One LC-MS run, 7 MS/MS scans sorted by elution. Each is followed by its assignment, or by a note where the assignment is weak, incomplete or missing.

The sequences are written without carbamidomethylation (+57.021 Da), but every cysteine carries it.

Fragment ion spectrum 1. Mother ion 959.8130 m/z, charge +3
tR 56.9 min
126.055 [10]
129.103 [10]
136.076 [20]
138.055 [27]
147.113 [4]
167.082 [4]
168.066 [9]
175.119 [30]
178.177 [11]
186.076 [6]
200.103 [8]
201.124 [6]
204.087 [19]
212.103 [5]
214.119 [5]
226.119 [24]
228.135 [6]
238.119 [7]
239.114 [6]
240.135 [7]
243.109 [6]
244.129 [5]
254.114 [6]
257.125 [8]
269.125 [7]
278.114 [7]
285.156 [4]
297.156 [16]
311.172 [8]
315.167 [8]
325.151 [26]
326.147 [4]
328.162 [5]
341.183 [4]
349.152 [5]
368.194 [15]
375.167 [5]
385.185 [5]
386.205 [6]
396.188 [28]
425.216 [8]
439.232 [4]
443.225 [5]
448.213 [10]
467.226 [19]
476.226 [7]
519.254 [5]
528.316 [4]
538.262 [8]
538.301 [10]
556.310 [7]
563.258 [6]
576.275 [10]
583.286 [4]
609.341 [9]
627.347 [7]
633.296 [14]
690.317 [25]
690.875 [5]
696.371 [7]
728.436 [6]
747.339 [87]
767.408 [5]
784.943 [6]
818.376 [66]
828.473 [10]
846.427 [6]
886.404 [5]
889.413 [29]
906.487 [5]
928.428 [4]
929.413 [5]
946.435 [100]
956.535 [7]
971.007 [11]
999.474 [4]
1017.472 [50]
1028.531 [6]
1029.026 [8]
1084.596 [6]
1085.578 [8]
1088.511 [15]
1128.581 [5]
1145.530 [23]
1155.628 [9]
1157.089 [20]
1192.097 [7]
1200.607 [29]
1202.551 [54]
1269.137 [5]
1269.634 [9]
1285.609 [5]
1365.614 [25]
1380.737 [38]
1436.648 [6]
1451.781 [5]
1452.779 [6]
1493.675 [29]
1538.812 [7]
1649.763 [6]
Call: GPQGQPGLPGHP[Oxidation]GPM[Oxidation]GPPGFPGINGPKGDK (0.10) or GPQGQPGLP[Oxidation]GHPGPM[Oxidation]GPPGFPGINGPKGDK (0.10) or GPQGQPGLP[Oxidation]GHP[Oxidation]GPMGPPGFPGINGPKGDK (0.10)
Fragment annotation (best match):
1380.737 → y14
1157.089 → y24^2+
129.103 → y1-H2O
828.473 → y8
1269.634 → y26^2+
556.310 → y11-H2O^2+
846.427 → b18^2+
244.129 → y2-H2O
1128.581 → y23^2+
690.875 → y14^2+
147.113 → y1

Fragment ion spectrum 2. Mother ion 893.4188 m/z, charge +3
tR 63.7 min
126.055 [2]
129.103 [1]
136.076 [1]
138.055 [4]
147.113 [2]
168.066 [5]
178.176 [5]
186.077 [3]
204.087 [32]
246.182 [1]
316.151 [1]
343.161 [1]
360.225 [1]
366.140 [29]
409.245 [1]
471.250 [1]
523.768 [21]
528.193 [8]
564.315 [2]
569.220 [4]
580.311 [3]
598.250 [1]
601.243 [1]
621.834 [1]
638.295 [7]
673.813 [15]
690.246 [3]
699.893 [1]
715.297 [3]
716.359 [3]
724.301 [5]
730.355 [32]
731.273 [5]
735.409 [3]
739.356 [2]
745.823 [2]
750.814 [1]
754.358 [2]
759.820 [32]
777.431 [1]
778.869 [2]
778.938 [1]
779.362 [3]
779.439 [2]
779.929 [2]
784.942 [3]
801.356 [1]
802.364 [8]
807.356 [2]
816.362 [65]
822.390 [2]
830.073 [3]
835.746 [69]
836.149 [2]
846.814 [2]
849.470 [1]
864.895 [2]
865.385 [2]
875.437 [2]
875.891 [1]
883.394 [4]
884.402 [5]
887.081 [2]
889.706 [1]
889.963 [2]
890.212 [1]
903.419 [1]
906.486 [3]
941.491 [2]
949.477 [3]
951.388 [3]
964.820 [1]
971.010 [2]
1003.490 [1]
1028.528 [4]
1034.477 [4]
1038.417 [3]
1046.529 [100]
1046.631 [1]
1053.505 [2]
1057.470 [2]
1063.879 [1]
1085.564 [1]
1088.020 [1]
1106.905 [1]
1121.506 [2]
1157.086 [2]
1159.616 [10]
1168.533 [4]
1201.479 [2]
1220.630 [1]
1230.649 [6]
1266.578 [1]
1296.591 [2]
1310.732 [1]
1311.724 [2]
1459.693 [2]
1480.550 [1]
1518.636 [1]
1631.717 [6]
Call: GDLAS[Phospho]FQESSLAHYSATTAREISR via the M+1 peak (0.35)
Fragment annotation:
887.081 → p-H2O^3+
875.437 → y16^2+
136.076 → imm Y

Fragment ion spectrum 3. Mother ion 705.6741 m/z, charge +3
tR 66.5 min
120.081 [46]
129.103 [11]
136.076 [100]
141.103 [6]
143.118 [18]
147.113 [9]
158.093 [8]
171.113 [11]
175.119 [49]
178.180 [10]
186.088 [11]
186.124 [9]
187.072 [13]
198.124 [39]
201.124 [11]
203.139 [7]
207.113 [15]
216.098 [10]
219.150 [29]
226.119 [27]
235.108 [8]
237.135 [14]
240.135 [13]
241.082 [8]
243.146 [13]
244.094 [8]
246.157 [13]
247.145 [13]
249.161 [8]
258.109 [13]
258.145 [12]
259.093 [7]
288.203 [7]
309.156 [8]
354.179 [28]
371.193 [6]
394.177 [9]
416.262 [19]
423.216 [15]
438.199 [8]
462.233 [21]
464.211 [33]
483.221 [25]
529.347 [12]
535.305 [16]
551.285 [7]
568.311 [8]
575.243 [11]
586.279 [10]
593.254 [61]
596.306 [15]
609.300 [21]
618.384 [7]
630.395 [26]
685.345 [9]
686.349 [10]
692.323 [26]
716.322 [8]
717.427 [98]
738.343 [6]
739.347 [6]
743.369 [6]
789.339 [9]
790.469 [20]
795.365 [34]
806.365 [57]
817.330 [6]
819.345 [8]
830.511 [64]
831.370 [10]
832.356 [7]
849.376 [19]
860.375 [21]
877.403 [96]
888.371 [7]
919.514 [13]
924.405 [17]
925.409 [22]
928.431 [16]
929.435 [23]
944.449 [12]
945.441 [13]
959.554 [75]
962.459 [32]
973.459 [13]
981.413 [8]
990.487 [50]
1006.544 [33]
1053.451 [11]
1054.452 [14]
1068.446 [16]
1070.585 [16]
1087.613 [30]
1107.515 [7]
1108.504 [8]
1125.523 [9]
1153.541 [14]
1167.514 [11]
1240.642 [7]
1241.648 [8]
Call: FVSQTN[Deamidated]GNLYIANVESSDR (0.80) or FVSQTNGN[Deamidated]LYIANVESSDR (0.10)
Source protein: Contactin-1 (Cntn1, P12960)
Protein positions: 188-206
Fragment annotation (best match):
136.076 → imm Y
877.403 → y8
593.254 → y5
806.365 → y7
990.487 → y9
175.119 → y1
120.081 → imm F
464.211 → y4
962.459 → b9
219.150 → a2
692.323 → y6
860.375 → y8-NH3
462.233 → b4
849.376 → b8
1153.541 → y10
973.459 → y9-NH3
945.441 → b9-NH3
247.145 → b2
944.449 → b9-H2O
575.243 → y5-H2O
831.370 → b8-H2O
1125.523 → b10
789.339 → y7-NH3
1108.504 → b10-NH3
158.093 → y1-NH3
832.356 → b8-NH3
1107.515 → b10-H2O

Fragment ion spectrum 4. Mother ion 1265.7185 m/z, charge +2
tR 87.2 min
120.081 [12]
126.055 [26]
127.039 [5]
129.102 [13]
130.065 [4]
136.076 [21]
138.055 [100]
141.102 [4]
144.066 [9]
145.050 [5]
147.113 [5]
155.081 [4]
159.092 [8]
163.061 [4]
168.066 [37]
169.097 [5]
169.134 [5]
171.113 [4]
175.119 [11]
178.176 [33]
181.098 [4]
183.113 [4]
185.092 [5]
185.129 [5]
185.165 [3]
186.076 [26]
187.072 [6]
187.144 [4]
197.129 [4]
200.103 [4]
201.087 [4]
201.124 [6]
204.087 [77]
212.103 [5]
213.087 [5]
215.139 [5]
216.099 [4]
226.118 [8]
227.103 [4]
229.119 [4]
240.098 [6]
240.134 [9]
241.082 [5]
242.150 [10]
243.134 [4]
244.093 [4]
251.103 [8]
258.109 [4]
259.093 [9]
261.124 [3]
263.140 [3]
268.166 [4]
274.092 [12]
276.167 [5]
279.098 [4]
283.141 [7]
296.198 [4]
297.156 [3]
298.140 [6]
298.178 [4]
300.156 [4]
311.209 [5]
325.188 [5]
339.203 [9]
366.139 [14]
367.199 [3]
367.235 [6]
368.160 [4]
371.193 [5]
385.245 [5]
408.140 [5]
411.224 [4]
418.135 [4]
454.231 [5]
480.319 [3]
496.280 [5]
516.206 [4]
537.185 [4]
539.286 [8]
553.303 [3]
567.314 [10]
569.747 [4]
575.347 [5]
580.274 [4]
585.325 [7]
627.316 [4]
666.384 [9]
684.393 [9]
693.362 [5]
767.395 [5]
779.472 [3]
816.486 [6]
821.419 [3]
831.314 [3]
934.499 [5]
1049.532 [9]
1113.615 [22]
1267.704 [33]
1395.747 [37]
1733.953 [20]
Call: ALVTLEGIPAAVPGQPAELQLN[Deamidated]VTK (0.65)
Fragment annotation:
1395.747 → y13
1113.615 → y10
1733.953 → y17
129.102 → y1-H2O
684.393 → b7
666.384 → b7-H2O
816.486 → y7
367.235 → b4-H2O
385.245 → b4
147.113 → y1
185.129 → b2
575.347 → y5
480.319 → b5-H2O
779.472 → b8-H2O

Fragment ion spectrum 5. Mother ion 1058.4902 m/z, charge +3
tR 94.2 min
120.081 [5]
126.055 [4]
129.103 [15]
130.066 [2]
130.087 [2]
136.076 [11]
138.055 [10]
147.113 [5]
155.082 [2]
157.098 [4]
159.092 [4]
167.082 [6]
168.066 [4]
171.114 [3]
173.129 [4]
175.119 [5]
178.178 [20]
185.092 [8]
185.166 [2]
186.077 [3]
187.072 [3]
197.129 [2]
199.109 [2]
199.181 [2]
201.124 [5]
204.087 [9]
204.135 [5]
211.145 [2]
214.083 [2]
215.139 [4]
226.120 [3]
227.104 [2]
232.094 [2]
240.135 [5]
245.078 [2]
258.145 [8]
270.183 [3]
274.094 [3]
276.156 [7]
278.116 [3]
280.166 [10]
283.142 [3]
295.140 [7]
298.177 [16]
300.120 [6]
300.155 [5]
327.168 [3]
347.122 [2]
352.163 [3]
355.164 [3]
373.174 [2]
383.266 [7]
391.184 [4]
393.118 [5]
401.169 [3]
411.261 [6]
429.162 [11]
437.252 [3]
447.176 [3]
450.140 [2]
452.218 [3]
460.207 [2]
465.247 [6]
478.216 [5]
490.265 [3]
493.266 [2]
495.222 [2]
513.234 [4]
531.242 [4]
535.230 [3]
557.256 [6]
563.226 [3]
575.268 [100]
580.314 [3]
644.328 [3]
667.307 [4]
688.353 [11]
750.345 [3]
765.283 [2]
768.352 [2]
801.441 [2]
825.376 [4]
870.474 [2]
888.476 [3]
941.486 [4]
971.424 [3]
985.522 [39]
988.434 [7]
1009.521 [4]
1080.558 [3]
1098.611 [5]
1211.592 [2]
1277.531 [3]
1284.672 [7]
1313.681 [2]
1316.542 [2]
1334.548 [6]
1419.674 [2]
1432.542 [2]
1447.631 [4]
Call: S[Phospho]PQGLSDTGYSSDGISGSLGEIPSLIPSDEK (0.95)
Theoretical neutral mass: 3172.4337 Da
Precursor mass error: +4.8 ppm
Source protein: Protein piccolo (Pclo, Q9QYX7)
Protein positions: 1292-1322
Residues whose order the peaks leave open: S1-Q3, S6-D7, T8-G14, I15-L19, G20-E21
Fragment annotation:
575.268 → y5
985.522 → y9
298.177 → internal IPS
129.103 → y1-H2O
136.076 → imm Y
429.162 → internal PSDE
688.353 → y6
280.166 → internal IPS-H2O
258.145 → y2-H2O
185.092 → internal PS
295.140 → b3-H3PO4
276.156 → y2
988.434 → b10-H3PO4
1284.672 → y12
300.120 → internal PSD
1334.548 → b14-H3PO4
167.082 → b2-H3PO4
465.247 → b5-H3PO4
411.261 → internal IPSL
557.256 → y5-H2O
478.216 → y4
1098.611 → y10
300.155 → internal LGE
201.124 → internal LS
147.113 → y1
393.118 → b3
391.184 → y3
173.129 → internal LS-CO
667.307 → b7-H3PO4
157.098 → internal PS-CO
1447.631 → b15-H3PO4
825.376 → b9-H3PO4
187.072 → internal GE
352.163 → b4-H3PO4
171.114 → internal GL
226.120 → internal PQ
888.476 → y8
283.142 → internal PQG
1277.531 → b13-H3PO4
535.230 → a5
563.226 → b5
493.266 → y9^2+
1432.542 → b14
130.066 → y2-NH3^2+
214.083 → internal SGS-H2O
768.352 → b8-H3PO4
801.441 → y7
373.174 → y3-H2O
130.087 → y1-NH3
347.122 → internal SSDG
211.145 → internal IP
232.094 → internal SGS
765.283 → b7
450.140 → b4
245.078 → internal DE
460.207 → y4-H2O

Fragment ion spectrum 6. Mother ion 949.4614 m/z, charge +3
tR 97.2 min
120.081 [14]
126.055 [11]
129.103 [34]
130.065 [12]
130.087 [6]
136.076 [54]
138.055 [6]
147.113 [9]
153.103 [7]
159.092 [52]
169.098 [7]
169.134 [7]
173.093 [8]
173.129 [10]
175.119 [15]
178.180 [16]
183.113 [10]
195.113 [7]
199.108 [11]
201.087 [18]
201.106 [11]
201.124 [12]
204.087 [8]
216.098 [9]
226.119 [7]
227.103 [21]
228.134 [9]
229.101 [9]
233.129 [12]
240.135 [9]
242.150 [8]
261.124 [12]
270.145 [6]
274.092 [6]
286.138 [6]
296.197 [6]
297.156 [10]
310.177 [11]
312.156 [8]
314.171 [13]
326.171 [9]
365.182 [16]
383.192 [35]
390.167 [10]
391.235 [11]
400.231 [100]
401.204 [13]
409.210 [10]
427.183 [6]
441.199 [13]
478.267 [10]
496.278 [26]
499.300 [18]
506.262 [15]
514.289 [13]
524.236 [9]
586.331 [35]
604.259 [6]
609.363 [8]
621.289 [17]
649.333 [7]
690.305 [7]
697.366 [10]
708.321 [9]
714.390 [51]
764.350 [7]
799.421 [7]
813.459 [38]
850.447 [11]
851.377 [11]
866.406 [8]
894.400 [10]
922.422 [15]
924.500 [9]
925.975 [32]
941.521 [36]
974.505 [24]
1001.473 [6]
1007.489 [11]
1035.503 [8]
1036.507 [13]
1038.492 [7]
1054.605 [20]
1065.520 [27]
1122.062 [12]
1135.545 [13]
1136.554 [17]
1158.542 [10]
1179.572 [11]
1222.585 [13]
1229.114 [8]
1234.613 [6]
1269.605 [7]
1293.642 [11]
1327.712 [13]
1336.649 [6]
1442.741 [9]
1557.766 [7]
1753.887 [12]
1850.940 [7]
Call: TTTVST[Phospho]PMPPPVDDSWLQVQSVPAGR (0.40) or TTTVS[Phospho]TPMPPPVDDSWLQVQSVPAGR (0.30) or TT[Phospho]TVSTPMPPPVDDSWLQVQSVPAGR (0.10) or TTT[Phospho]VSTPMPPPVDDSWLQVQSVPAGR (0.10)
Fragment annotation (best match):
400.231 → y4
159.092 → imm W
714.390 → y7
813.459 → y8
941.521 → y9
586.331 → y6
925.975 → y17^2+
974.505 → y18^2+
1054.605 → y10
499.300 → y5
621.289 → internal PPPVDD
506.262 → internal PPPVD
175.119 → y1
1327.712 → y12
1753.887 → y16
391.235 → internal PPPV
697.366 → y7-NH3
409.210 → internal PPVD
524.236 → internal PPVDD
1442.741 → y13
312.156 → internal PVD
1850.940 → y17
1557.766 → y14
226.119 → internal PAG
286.138 → b3-H2O
427.183 → internal PVDD

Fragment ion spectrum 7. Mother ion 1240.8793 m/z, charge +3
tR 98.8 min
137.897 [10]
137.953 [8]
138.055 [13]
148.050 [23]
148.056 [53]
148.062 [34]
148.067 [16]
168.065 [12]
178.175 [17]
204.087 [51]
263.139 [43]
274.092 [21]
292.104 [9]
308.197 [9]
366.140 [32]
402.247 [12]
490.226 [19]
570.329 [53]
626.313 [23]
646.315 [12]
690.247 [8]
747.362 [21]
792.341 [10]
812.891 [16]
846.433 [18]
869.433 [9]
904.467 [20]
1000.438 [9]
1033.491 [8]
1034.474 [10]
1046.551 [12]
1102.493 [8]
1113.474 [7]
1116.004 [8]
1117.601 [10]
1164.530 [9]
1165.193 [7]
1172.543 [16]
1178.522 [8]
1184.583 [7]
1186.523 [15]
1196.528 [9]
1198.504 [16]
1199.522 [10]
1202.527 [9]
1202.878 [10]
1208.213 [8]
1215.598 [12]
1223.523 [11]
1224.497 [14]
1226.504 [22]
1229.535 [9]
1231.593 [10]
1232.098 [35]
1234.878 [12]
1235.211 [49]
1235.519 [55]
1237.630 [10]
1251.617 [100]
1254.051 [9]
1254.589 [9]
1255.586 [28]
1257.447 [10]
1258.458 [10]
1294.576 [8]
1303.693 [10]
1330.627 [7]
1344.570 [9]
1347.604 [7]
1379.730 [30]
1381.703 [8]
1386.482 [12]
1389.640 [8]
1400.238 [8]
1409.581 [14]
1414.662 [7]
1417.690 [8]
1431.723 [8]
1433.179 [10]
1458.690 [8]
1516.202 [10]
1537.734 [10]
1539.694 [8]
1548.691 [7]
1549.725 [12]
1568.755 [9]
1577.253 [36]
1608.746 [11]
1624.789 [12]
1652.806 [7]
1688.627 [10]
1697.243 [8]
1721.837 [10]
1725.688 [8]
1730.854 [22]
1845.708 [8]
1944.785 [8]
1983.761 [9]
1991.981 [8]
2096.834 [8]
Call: S[Phospho]DGDTDSVSTMVVHDVEEISGTQPSYGGGTMVVQR (0.30) or SDGDTDS[Phospho]VSTMVVHDVEEISGTQPSYGGGTMVVQR (0.15) or SDGDTDSVS[Phospho]TMVVHDVEEISGTQPSYGGGTMVVQR (0.05) or SDGDT[Phospho]DSVSTMVVHDVEEISGTQPSYGGGTMVVQR (0.05)
Fragment annotation (best match):
1251.617 → y12
1235.519 → b23^2+
1235.211 → p-NH3^3+
626.313 → y12^2+
1226.504 → b23-H2O^2+
904.467 → y9
812.891 → y16^2+
1186.523 → b23-H3PO4^2+
1624.789 → y16
402.247 → y3
1234.878 → p-H2O^3+
1258.458 → b12-H2O iso1
1257.447 → b12-H2O
1537.734 → y15
1983.761 → b18
869.433 → y17^2+
1208.213 → p-H3PO4^3+
1725.688 → b16
2096.834 → b19

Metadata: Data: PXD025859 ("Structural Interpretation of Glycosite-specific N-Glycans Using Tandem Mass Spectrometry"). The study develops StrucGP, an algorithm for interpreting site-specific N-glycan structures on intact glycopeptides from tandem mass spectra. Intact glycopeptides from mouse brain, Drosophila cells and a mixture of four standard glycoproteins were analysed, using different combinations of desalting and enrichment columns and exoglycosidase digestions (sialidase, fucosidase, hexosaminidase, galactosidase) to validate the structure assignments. Proteins reduced (DTT), alkylated (iodoacetamide), trypsin digested twice, desalted on C18/HLB; intact glycopeptides enriched by Oasis MAX and/or ZIC-HILIC in different orders; some treated with exoglycosidases; LC-MS/MS on Orbitrap Fusion Lumos with stepped collision energy. The sample: organism: Mus musculus; material: brain; treatment: hexosaminidase. Cleavage enzyme: trypsin. The instrument in this experiment was Orbitrap Fusion Lumos; ions were fragmented by HCD.